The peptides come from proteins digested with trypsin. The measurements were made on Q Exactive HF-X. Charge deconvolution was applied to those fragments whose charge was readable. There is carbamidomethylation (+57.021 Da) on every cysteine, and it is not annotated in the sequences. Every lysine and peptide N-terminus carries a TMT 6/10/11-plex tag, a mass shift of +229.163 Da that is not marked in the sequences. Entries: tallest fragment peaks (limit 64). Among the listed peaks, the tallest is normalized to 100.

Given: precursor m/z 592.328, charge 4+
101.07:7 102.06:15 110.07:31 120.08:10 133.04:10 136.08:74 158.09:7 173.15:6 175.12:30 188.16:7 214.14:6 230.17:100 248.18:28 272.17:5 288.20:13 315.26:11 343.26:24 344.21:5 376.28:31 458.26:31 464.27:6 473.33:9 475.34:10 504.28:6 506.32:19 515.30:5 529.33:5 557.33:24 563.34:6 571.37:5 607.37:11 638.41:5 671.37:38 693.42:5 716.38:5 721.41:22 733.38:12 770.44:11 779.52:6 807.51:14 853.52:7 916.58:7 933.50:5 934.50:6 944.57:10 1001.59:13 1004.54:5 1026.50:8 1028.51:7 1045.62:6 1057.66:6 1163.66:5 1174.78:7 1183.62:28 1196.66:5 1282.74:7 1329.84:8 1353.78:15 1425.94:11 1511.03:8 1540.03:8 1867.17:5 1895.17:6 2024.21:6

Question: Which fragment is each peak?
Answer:
  376.28 y1
  475.34 y2
  638.41 y3
  1282.74 y7
  1353.78 y8
  343.26 b1
  506.32 b2
  607.37 b3
  721.41 b4
  315.26 a1
  693.42 a4
  102.06 immonium E
  136.08 immonium Y
  230.17 cleaved tag

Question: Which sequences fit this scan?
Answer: IYTNYEAGKDDYVK [firm, 99%]